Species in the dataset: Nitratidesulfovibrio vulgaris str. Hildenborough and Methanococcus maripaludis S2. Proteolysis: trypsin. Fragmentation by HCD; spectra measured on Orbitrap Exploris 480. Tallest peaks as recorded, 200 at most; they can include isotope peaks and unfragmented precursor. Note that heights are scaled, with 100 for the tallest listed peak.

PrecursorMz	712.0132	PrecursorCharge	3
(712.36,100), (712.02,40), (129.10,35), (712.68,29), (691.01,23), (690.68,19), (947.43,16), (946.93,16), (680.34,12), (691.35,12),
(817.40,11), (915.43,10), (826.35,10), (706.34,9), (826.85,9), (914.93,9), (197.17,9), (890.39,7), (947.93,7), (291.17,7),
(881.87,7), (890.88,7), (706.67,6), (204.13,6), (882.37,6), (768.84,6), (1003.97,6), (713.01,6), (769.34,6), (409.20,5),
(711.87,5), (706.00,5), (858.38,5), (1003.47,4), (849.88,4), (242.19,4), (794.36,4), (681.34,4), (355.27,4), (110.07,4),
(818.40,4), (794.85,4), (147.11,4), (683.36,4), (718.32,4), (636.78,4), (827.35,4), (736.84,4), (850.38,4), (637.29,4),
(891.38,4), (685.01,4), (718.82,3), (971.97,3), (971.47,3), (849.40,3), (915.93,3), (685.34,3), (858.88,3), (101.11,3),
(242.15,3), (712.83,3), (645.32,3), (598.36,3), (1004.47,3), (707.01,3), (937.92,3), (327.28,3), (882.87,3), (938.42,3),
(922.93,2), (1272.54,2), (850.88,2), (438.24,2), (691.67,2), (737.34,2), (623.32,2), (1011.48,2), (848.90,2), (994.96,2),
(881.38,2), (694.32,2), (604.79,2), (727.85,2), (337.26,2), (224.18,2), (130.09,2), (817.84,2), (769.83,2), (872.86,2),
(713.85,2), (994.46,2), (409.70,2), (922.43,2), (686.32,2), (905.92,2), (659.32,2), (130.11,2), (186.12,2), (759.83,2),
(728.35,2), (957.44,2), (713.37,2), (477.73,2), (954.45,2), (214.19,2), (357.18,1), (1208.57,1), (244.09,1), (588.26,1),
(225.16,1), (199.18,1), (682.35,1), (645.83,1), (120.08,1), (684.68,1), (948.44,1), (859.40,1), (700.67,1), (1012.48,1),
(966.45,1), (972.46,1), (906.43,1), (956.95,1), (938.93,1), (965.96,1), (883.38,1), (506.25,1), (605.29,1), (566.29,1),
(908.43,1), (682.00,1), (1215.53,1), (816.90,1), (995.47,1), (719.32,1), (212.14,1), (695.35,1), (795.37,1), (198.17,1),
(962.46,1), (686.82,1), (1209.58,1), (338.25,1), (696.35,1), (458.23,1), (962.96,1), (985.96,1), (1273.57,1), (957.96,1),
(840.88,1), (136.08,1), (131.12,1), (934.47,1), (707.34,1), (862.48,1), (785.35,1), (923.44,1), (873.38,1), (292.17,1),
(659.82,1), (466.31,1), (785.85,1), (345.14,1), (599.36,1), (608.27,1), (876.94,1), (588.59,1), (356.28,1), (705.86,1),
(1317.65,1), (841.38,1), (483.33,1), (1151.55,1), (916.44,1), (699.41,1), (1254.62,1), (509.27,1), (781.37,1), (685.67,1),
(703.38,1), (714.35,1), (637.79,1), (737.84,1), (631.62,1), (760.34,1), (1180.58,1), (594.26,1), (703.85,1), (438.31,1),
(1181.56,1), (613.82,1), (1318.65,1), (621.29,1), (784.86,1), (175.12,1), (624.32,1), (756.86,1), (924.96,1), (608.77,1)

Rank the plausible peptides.
KIIQDTYGGM(+15.99)GHHGGGAFSGK
Match confidence: 0.99

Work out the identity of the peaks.
mz,ion
147.11,y1
204.13,y2
291.17,y3
438.24,y4
509.27,y5
566.29,y6
623.32,y7
680.34,y8
817.40,y9
409.20,y9²⁺
954.45,y10
477.73,y10²⁺
1011.48,y11
506.25,y11²⁺
1215.53,y13
608.27,y13²⁺
1272.54,y14
636.78,y14²⁺
718.32,y15²⁺
768.84,y16²⁺
826.35,y17²⁺
890.39,y18²⁺
946.93,y19²⁺
1003.47,y20²⁺
242.19,b2
355.27,b3
483.33,b4
598.36,b5
699.41,b6
862.48,b7
1180.58,b11
659.32,b12²⁺
727.85,b13²⁺
784.86,b15²⁺
848.90,b17²⁺
922.43,b18²⁺
965.96,b19²⁺
994.46,b20²⁺
129.10,y1-H2O
130.09,y1-NH3
186.12,y2-H2O
1151.55,y13-CH4SO
604.79,y14-CH4SO²⁺
686.32,y15-CH4SO²⁺
736.84,y16-CH4SO²⁺
759.83,y16-H2O²⁺
794.36,y17-CH4SO²⁺
817.84,y17-NH3²⁺
858.38,y18-CH4SO²⁺
881.38,y18-H2O²⁺
881.87,y18-NH3²⁺
914.93,y19-CH4SO²⁺
937.92,y19-H2O²⁺
971.47,y20-CH4SO²⁺
224.18,b2-H2O
225.16,b2-NH3
337.26,b3-H2O
338.25,b3-NH3
466.31,b4-NH3
956.95,b19-H2O²⁺
957.44,b19-NH3²⁺
985.96,b20-NH3²⁺
101.11,a1
214.19,a2
327.28,a3
690.68,prec-CH4SO³⁺
706.00,prec-H2O³⁺
706.34,prec-NH3³⁺
712.02,prec³⁺
242.15,int. IQ
244.09,int. QD
345.14,int. QDT
357.18,int. IQD
458.23,int. IQDT
110.07,Imm-H
120.08,Imm-F
136.08,Imm-Y
130.11,y1-H2O+i
292.17,y3+i
356.28,b3+i
409.70,y9²⁺+i
599.36,b5+i
605.29,y14-CH4SO²⁺+i
624.32,y7+i
637.29,y14²⁺+i
637.79,y14²⁺+2i
659.82,b12²⁺+i
681.34,y8+i
686.82,y15-CH4SO²⁺+i
691.01,prec-CH4SO³⁺+i
691.35,prec-CH4SO³⁺+2i
706.67,prec-NH3³⁺+i
707.01,prec-NH3³⁺+2i
707.34,prec-NH3³⁺+3i
718.82,y15²⁺+i
719.32,y15²⁺+2i
728.35,b13²⁺+i
737.34,y16-CH4SO²⁺+i
737.84,y16-CH4SO²⁺+2i
760.34,y16-H2O²⁺+i
769.34,y16²⁺+i
794.85,y17-CH4SO²⁺+i
818.40,y9+i
826.85,y17²⁺+i
827.35,y17²⁺+2i
849.40,b17²⁺+i
858.88,y18-CH4SO²⁺+i
882.37,y18-NH3²⁺+i
882.87,y18-NH3²⁺+2i
890.88,y18²⁺+i
891.38,y18²⁺+2i
915.43,y19-CH4SO²⁺+i
915.93,y19-CH4SO²⁺+2i
922.93,b18²⁺+i
923.44,b18²⁺+2i
938.42,y19-H2O²⁺+i
938.93,y19-H2O²⁺+2i
947.43,y19²⁺+i
947.93,y19²⁺+2i
948.44,y19²⁺+3i
966.45,b19²⁺+i
971.97,y20-CH4SO²⁺+i
972.46,y20-CH4SO²⁺+2i
994.96,b20²⁺+i
1003.97,y20²⁺+i
1004.47,y20²⁺+2i
1012.48,y11+i

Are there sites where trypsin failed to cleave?
1, located after K1.